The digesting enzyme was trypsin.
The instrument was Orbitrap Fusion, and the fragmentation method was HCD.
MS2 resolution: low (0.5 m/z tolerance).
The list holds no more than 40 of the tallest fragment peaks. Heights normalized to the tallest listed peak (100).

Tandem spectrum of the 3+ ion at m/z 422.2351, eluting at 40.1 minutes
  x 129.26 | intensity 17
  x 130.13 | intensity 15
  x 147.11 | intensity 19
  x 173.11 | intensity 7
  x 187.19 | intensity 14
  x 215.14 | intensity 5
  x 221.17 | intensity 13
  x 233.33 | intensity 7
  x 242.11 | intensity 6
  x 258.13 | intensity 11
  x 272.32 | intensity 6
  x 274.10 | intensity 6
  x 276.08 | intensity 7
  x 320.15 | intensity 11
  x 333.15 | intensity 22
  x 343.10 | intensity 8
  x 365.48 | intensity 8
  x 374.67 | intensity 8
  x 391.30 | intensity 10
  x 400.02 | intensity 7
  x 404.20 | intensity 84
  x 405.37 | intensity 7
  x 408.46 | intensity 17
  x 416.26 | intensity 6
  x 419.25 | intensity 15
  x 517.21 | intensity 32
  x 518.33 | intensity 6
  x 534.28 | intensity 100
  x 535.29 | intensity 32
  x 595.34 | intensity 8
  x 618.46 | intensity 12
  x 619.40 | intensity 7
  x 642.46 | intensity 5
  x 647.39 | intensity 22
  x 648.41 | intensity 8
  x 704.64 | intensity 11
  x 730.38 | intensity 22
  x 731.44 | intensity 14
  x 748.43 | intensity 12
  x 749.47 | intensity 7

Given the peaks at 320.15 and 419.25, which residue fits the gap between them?
The gap equals 99.10 and corresponds to valine (V), which has a residue mass of 99.07.

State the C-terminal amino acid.
That is lysine (K).

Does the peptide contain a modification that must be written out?
No.

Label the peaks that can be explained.
147.11: y1+
258.13: y2-H2O+
276.08: y2+
320.15: b2+
333.15: y3+
374.67: b6++
391.30: a3+
404.20: y4+
405.37: y4+ M+1
416.26: precursor-H2O+++
419.25: b3+
517.21: y5+
518.33: y5+ M+1
534.28: b4+
535.29: b4+ M+1
618.46: y6+
619.40: y6+ M+1
647.39: b5+
648.41: b5+ M+1
730.38: b6-H2O+
748.43: b6+
749.47: b6+ M+1

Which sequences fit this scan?
RYVDLTIAGEK (99%)

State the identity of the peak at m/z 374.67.
mz=374.67; ion=b6++; description=the first 6 residues (RYVDLT), charge 2+

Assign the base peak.
The peak at m/z 534.28 comes from b4+, that is, the first 4 residues (RYVD), charge 1+.